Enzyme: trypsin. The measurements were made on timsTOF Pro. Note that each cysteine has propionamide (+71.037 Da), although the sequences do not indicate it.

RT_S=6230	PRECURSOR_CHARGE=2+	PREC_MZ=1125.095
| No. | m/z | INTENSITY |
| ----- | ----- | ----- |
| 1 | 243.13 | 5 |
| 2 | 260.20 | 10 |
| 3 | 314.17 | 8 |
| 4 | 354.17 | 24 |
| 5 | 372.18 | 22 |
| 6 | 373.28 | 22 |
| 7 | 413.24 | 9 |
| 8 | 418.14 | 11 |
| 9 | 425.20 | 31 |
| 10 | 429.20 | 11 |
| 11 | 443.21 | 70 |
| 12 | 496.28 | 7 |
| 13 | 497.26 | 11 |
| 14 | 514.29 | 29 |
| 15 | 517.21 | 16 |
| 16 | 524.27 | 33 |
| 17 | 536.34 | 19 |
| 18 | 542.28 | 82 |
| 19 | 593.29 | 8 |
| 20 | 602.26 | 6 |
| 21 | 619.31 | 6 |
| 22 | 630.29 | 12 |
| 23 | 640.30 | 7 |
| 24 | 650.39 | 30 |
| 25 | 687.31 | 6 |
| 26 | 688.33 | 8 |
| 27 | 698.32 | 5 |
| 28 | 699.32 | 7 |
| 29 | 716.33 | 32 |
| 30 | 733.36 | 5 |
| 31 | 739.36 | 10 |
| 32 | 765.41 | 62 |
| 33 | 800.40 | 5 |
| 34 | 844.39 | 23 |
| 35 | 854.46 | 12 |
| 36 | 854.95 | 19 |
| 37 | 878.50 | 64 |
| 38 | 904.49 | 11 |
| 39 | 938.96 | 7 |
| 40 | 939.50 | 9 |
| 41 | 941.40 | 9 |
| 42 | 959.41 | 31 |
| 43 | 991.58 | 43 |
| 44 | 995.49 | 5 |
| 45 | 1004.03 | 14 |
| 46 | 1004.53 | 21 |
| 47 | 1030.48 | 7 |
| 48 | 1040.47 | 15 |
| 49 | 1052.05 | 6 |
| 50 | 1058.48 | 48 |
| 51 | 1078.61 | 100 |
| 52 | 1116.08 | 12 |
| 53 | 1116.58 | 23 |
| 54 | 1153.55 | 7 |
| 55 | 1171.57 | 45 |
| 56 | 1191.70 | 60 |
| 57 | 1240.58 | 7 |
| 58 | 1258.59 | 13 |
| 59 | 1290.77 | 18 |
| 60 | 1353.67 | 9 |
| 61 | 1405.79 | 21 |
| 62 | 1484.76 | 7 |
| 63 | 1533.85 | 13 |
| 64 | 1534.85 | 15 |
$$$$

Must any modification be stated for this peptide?
Nope.

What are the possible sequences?
ELEAVCQDVLSLLDNYLIK
How sure: 99%

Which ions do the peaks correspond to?
1078.61 y9; 542.28 b5; 443.21 b4; 878.50 y7; 765.41 y6; 1191.70 y10; 1058.48 b9; 1171.57 b10; 991.58 y8; 524.27 b5-H2O; 716.33 b6; 425.20 b4-H2O; 959.41 b8; 650.39 y5; 514.29 a5; 354.17 b3-H2O; 844.39 b7; 1116.58 parent-NH3++; 373.28 y3; 372.18 b3; 1405.79 y12; 1004.53 y17++ M+1; 854.95 y14++ M+1; 536.34 y4; 1290.77 y11; 517.21 internal VCQD; 1040.47 b9-H2O; 1534.85 y13 M+1; 1004.03 y17++; 1258.59 b11; 1533.85 y13; 854.46 y14++; 1116.08 parent-H2O++; 418.14 internal CQD; 260.20 y2; 939.50 y16++; 1353.67 b12-H2O; 413.24 internal LEAV; 941.40 b8-H2O; 688.33 a6; 314.17 internal LEA; 1030.48 a9; 1484.76 b13; 1240.58 b11-H2O; 1153.55 b10-H2O; 1052.05 y18-NH3++; 698.32 b6-H2O; 243.13 b2